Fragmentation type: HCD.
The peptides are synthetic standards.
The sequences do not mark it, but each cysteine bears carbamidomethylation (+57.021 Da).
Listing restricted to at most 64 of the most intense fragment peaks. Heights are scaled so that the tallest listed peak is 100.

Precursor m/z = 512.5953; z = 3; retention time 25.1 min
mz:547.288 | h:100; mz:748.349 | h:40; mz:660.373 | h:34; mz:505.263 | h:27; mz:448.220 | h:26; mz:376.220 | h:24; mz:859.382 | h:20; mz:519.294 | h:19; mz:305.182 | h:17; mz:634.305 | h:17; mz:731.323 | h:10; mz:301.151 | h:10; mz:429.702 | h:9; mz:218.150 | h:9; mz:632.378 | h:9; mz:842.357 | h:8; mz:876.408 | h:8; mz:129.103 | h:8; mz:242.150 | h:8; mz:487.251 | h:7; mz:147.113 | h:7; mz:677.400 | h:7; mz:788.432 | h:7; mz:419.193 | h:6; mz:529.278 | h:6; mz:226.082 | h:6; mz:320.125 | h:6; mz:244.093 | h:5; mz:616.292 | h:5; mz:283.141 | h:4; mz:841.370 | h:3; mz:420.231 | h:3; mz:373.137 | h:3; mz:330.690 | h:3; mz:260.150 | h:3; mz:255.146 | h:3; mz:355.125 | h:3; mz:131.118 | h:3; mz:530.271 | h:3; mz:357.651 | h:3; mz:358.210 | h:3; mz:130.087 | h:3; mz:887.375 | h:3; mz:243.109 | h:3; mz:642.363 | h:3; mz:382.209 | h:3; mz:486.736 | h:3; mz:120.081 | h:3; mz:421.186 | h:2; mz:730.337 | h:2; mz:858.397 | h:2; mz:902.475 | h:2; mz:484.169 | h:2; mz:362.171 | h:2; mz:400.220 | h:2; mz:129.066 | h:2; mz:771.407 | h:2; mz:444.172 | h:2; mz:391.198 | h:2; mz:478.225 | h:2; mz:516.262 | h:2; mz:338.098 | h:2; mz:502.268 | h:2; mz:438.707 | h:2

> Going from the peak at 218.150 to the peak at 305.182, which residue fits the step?
Measured gap 87.032 versus residue mass 87.032: a match to serine (S).

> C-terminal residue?
Lysine, symbol K.

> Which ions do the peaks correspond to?
147.11: y1 +K, 218.15: y2 +A, 305.18: y3 +S, 376.22: y4 +A, 505.26: y5 +E, 634.31: y6 +E, 748.35: y7 +N, 876.41: y8 +Q, 438.71: y8++, 301.15: b3 +KGD, 448.22: b4 +F, 547.29: b5 +V, 660.37: b6 +L, 330.69: b6++, 788.43: b7 +Q, 902.48: b8 +N, 516.26: b9++ +E, 129.10: y1-H2O, 130.09: y1-NH3, 358.21: y4-H2O, 487.25: y5-H2O, 730.34: y7-H2O, 731.32: y7-NH3, 858.40: y8-H2O, 859.38: y8-NH3, 429.70: y8-H2O++, 486.74: y9-NH3++, 283.14: b3-H2O, 529.28: b5-H2O, 642.36: b6-H2O, 771.41: b7-NH3, 519.29: a5, 632.38: a6, 226.08: internal NE-H2O, 242.15: internal LQ, 243.11: internal QN, 244.09: internal NE, 320.13: internal GDF, 355.13: internal NEE-H2O, 362.17: internal DFV, 373.14: internal NEE, 419.19: internal GDFV, 444.17: internal NEEA, 120.08: immonium F

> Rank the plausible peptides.
* KGDFVLQNEEASAK, probability 99%

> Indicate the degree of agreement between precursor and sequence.
Compared with the calculated m/z (512.5949), the error amounts to +0.9 ppm.

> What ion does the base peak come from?
m/z 547.288 is assigned as b5, that is, the first 5 residues (KGDFV), charge 1+.

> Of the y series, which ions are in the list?
y1, y2, y3, y4, y5, y6, y7 and y8.

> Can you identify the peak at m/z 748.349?
m/z 748.349 is assigned as y7, that is, the last 7 residues (NEEASAK), charge 1+.